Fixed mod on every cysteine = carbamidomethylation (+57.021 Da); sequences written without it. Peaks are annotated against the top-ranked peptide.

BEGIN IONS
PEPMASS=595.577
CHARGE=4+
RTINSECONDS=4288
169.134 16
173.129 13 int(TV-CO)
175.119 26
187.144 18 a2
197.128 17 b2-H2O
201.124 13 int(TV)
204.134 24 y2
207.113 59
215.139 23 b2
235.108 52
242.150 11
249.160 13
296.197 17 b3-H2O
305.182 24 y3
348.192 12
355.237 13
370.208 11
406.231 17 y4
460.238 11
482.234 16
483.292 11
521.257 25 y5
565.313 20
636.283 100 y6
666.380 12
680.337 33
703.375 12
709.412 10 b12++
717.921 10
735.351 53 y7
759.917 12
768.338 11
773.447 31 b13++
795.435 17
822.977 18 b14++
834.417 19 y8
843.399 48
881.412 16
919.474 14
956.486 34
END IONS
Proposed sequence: LTVYKSLKHIYAQVVDDTTGK
Chance of being right: 0.90
Chemical formula: C108H175N27O33
Theoretical neutral mass: 2378.2846 Da
Intensity explained: 46%
Backbone bonds with an ion: 9 of 20
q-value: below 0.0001
Source protein: Large ribosomal subunit protein uL18 (rplR, Q1D759)
Protein positions: 28-48
Taxon: Myxococcus xanthus
Precursor neutral mass: 2378.279 Da
Order taken from the database: L1-T2, V3-A12, G20-K21
Likely co-fragmented peptide: SFLYDAFTAR, 2+, precursor 595.80. Ions: 175.12 -> y1; 235.11 -> b2; 348.19 -> b3; 565.31 -> y5; 680.34 -> y6; 843.40 -> y7; 956.49 -> y8

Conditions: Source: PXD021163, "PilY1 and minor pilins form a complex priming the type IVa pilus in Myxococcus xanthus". Sampled organism(s): Myxococcus xanthus DK 1622. Conditions of this sample: strain: DK1622 derivative. Digestion: trypsin. Tandem mass spectra were obtained on Q Exactive.